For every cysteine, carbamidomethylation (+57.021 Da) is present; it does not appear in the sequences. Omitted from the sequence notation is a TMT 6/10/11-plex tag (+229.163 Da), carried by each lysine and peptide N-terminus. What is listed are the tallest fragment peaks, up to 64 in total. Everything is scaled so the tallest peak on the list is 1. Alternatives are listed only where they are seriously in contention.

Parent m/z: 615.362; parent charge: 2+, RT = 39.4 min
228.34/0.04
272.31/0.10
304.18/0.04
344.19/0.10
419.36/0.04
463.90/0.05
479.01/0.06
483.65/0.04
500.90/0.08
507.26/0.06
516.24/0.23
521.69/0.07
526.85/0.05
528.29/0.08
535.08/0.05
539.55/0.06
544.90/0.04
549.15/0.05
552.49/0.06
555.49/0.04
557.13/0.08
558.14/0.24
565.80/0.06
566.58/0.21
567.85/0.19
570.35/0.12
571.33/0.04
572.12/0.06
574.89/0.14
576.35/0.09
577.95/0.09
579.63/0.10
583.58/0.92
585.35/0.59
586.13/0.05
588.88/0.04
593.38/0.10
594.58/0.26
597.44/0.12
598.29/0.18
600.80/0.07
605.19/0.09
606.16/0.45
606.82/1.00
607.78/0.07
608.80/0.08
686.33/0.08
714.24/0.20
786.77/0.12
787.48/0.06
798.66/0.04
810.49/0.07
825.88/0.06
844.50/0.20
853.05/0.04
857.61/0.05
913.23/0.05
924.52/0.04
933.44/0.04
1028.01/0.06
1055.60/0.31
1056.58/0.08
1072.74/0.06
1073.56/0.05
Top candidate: RAQELVER (90%)
PTMs: only the fixed ones
Elemental formula: C49[13C]4H93N16[15N]O16
Calculated mass: 1228.7091 Da
Intensity explained: 32%
Backbone bonds with an ion: 5 of 7
Neutral mass: 1228.709 Da
Residues the ladder does not order: A2-Q3, L5-V6
Matched peaks: 304.18 is y2, 516.24 is y4, 585.35 is b3, 606.82 is p-18(2+), 714.24 is b4, 810.49 is b5-17, 844.50 is y7, 1055.60 is b7, 1056.58 is b7 13C

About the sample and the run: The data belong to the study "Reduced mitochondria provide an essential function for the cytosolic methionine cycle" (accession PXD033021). This one is from Paratrimastix pyriformis. Recorded for this sample: material: cells; tmt channels: differential centrifugation subcellular fractions (LOPIT). Peptides were generated by digestion with trypsin. Acquisition: CID on Orbitrap Fusion. MS2 resolution: low (0.5 m/z tolerance).